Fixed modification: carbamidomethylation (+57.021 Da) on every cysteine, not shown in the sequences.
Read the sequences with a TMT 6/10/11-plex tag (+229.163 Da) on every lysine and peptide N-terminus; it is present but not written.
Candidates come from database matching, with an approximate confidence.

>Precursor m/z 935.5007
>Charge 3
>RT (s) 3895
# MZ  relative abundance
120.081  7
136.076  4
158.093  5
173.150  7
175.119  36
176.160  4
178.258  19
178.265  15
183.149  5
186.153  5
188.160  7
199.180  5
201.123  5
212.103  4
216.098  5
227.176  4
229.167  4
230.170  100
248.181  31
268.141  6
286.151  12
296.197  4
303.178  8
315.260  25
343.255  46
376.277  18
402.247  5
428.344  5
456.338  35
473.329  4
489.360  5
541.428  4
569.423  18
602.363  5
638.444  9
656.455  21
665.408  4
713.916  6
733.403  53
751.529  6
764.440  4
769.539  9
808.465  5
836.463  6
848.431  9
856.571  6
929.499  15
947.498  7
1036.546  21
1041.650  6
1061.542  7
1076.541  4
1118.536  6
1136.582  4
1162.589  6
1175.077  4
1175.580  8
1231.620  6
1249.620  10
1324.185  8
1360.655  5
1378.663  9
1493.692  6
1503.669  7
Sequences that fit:
1. LLISLSQGNRDESTNVDMSLVQR (prob. 0.99)
Formula: C114[13C]4H203N34[15N]O41S
Mass error: +3.6 ppm
Protein's organism: Cricetulus griseus
Observed mass: 2803.480 Da
Order not fixed by the main ion series: Q7-G8, N9-R10, S19-L20
Interpreted peaks:
175.12: y1+ +R
303.18: y2+ +Q
402.25: y3+ +V
602.36: y5+ +SL
733.40: y6+ +M
848.43: y7+ +D
947.50: y8+ +V
1061.54: y9+ +N
1162.59: y10+ +T
1249.62: y11+ +S
1378.66: y12+ +E
1493.69: y13+ +D
1118.54: y20++
1175.08: y21++ +I
1231.62: y22++ +L
343.26: b1+ +L
456.34: b2+ +L
569.42: b3+ +I
656.46: b4+ +S
769.54: b5+ +L
856.57: b6+ +S
1041.65: b8+ +QG
713.92: b11++ +NRD
929.50: b15++
1036.55: b17++ +VD
158.09: y1-NH3+
286.15: y2-NH3+
1360.66: y12-H2O+
638.44: b4-H2O+
751.53: b5-H2O+
1136.58: b19-H2O++
315.26: a1+
428.34: a2+
541.43: a3+
199.18: internal LI-CO
201.12: internal IS
216.10: internal SQ
227.18: internal LI
230.17: intact tag
1175.58: y21++ 13C

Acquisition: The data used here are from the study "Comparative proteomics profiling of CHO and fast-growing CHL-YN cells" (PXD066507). The sample comes from Cricetulus griseus. The sample: tmt channels: CHO-K1-IgG cells, CHL-YN-IgG cells, lung tissue (triplicates); fraction: 24. Enzyme used for proteolysis: trypsin. Measured on Orbitrap Fusion Lumos (HCD).